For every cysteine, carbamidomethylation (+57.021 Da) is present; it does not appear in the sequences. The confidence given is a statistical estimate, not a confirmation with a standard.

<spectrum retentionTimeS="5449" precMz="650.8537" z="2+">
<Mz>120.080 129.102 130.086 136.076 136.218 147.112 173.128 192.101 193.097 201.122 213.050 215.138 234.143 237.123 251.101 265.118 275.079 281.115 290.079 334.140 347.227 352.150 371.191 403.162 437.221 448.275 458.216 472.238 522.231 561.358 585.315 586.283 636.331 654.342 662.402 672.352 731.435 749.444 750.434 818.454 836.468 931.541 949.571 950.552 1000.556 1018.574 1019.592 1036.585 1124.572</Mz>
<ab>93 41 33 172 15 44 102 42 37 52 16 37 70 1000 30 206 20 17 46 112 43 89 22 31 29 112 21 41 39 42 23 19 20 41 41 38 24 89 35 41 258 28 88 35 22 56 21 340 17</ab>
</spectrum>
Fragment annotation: {"y1-H2O": 129.10, "y1-NH3": 130.09, "imm. Y": 136.08, "y1": 147.11, "internal-SL-CO": 173.13, "internal-SL": 201.12, "internal-TL": 215.14, "y2": 234.14, "a2": 237.12, "internal-YS": 251.10, "b2": 265.12, "b3-H2O": 334.14, "y3": 347.23, "b3": 352.15, "y4": 448.28, "y5": 561.36, "y6": 662.40, "y7-H2O": 731.44, "y7": 749.44, "y8-H2O": 818.45, "y8": 836.47, "y9-H2O": 931.54, "y10-H2O": 1018.57, "y10": 1036.59}
First choice: TYSLSSTLTLSK, 0.99
Modifications: none
Mass error: +0.5 ppm
Matched intensity: 79%
Residues whose order the peaks leave open: T1-Y2

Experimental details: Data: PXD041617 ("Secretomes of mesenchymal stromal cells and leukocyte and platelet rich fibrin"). The sample was prepared from Homo sapiens. The study compares the secreted proteome of human bone marrow mesenchymal stromal cells with that of leukocyte- and platelet-rich fibrin, an established growth-factor therapy, in the context of wound healing and regeneration. Conditioned media from three donors per group were analysed by label-free quantitative proteomics, with an additional pooled sample per group. The sample: material: L-PRF conditioned medium; extract: conditioned medium, 3 kDa ultrafiltration. Enzyme: trypsin. These are HCD spectra acquired on LTQ Orbitrap Elite.